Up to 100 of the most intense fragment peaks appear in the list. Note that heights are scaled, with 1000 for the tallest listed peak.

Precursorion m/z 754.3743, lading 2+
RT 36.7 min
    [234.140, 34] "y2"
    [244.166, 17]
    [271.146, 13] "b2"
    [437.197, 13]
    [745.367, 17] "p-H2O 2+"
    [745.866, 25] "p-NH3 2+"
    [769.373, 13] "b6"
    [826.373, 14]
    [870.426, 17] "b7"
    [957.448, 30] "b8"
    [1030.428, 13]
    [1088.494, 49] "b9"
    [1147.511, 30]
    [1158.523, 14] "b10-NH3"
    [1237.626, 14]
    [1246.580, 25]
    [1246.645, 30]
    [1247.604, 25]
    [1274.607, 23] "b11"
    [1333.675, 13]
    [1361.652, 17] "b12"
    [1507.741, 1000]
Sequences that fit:
  NRPC(cam)QITSMSVSK (99%)
Mods: carbamidomethylation on C4
Formula: C60H106N20O21S2
Theoretical neutral mass: 1506.7283 Da
Precursor error: +3.8 ppm
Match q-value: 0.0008
Species: Fasciola hepatica

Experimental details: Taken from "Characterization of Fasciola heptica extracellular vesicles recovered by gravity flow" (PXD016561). Taxon: Fasciola hepatica. Extracellular vesicles from 5 h adult worm excretory-secretory culture, concentrated by gravity flow dialysis (1000 kDa) and 0.2 µm filtered; in-solution trypsin digestion, C18 stage tip, nanoLC-ESI-MS/MS on Orbitrap Fusion, Mascot/Scaffold search. Experimental condition: material: extracellular vesicles from excretory-secretory products; time: adult stage, 5 h culture; extract: gravity flow dialysis isolation. Protease for the digest: trypsin.